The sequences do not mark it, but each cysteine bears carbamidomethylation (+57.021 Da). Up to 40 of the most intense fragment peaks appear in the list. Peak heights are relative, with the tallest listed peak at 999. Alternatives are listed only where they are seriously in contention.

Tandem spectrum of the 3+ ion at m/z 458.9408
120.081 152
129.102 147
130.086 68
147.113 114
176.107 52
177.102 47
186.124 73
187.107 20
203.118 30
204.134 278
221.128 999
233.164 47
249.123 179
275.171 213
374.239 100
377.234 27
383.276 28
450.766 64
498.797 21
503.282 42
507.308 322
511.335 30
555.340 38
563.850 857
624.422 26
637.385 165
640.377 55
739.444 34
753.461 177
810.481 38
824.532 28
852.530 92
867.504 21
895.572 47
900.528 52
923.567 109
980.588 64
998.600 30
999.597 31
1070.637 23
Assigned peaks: 147.11 y(1) +K, 204.13 y(2) +G, 275.17 y(3) +A, 374.24 y(4) +V, 503.28 y(5) +E, 900.53 y(8) +RQL, 450.77 y(8) 2+, 507.31 y(9) 2+ +L, 563.85 y(10) 2+ +I, 637.39 y(11) 2+ +F, 249.12 b(2) +TF, 129.10 y(1)-H2O, 130.09 y(1)-NH3, 186.12 y(2)-H2O, 187.11 y(2)-NH3, 498.80 y(9)-NH3 2+, 555.34 y(10)-NH3 2+, 221.13 a(2), 383.28 int(ILR), 511.34 int(ILRQ), 120.08 imm F
Call: TFILRQLEVAGK (prob. 0.99)
Modifications: none
Molecular formula: C63H107N17O17
Monoisotopic mass: 1373.8031 Da
Precursor mass error: -1.8 ppm
Bonds covered: 9 of 11
Observed mass: 1373.801 Da
Stretches of unproven order: R5-L7

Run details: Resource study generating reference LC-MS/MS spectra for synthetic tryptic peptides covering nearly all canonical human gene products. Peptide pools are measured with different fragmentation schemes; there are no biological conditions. These are HCD spectra. The sample consists of synthetic peptides.